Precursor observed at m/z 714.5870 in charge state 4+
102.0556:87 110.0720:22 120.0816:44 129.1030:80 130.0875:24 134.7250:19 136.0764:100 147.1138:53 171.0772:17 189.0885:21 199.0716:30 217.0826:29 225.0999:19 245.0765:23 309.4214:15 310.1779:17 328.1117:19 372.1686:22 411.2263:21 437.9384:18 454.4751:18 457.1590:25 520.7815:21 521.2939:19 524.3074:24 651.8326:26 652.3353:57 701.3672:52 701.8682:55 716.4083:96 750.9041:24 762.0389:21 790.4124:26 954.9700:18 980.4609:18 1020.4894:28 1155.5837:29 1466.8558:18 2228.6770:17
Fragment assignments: y1+ = 147.1138, y2+ = 310.1779, y3+ = 411.2263, y4+ = 524.3074, y6+ = 790.4124, y8++ = 520.7815, y9+ = 1155.5837, y10++ = 651.8326, y11++ = 701.3672, y12++ = 750.9041, b2+ = 217.0826, y1-H2O+ = 129.1030, y1-NH3+ = 130.0875, b2-H2O+ = 199.0716, b3-H2O+ = 328.1117, b4-H2O+ = 457.1590, a1+ = 102.0556, a2+ = 189.0885, internal DE = 245.0765, imm(H) = 110.0720, imm(F) = 120.0816, imm(Y) = 136.0764, y11++ iso1 = 701.8682
Rank 1: ESEEVDKMYDEVVFDHLHEITYK
Match probability: 0.99
Modifications: none
Formula: C127H187N29O44S
Error: +6.4 ppm
Share of listed intensity explained: 67%
Bonds covered: 11 of 22
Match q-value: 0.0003
From protein: Mitochondrial-processing peptidase subunit beta (MAS1, P10507)
Order not fixed by the main ion series: E1-S2, E3-E11, H16-L17, H18-E19

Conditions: Sample from Saccharomyces cerevisiae. The study screens AMPylated (and phosphorylated) proteins in yeast mitochondria from wild-type cells and cells lacking the SelO-family AMPylase Fmp40. Percoll-purified mitochondria from both strains were analysed label-free, alongside Trx3-myc pull-downs from both backgrounds. A role for Atp16 serine 29 modification in ATP synthase coupling was then tested with point mutants. Percoll-gradient purified mitochondria from YPGlyA-grown cells, guanidine lysis, acetone precipitation, tryptic digestion; Evosep One with Orbitrap Exploris 480, DDA positive mode; searches include phosphoadenosine (HKSTY) and phosphorylation variable modifications. Sample details: material: mitochondria; genotype: wild type; method: Orbitrap Exploris 480, DDA positive mode. The digest was prepared with trypsin. How were the ions fragmented? By HCD.